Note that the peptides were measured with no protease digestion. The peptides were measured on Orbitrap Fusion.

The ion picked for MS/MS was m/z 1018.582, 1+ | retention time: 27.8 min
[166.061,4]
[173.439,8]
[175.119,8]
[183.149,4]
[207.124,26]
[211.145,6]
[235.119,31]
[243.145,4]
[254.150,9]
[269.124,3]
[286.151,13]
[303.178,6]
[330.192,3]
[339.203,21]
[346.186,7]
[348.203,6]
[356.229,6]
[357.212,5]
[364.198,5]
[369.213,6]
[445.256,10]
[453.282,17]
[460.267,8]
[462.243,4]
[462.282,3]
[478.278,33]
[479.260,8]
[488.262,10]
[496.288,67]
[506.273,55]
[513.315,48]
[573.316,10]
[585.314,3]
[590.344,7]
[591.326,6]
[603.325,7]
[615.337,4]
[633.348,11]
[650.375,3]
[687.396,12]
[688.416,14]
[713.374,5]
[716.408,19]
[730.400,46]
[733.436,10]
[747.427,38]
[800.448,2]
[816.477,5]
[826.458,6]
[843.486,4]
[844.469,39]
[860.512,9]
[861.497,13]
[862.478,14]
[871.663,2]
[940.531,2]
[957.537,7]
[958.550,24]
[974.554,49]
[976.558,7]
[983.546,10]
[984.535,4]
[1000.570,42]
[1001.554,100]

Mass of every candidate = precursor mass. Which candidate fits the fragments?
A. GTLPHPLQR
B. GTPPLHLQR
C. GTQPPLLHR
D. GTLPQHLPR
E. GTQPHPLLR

Answer: A, GTLPHPLQR.

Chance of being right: 99%
Annotation: y1 at 175.119 | y2 at 303.178 | y4 at 513.315 | y5 at 650.375 | y6 at 747.427 | y7 at 860.512 | b4 at 369.213 | b5 at 506.273 | b6 at 603.325 | b7 at 716.408 | b8 at 844.469 | y4-NH3 at 496.288 | y5-NH3 at 633.348 | y6-NH3 at 730.400 | y7-NH3 at 843.486 | b5-H2O at 488.262 | b6-H2O at 585.314 | b8-H2O at 826.458 | a5 at 478.278 | a7 at 688.416 | a8 at 816.477 | precursor-H2O at 1000.570 | precursor-NH3 at 1001.554 | int LP-CO at 183.149 | int PH-CO at 207.124 | int LP at 211.145 | int PH at 235.119 | int PLQ at 339.203 | int LPH at 348.203 | int LPHP at 445.256 | int PHPLQ at 573.316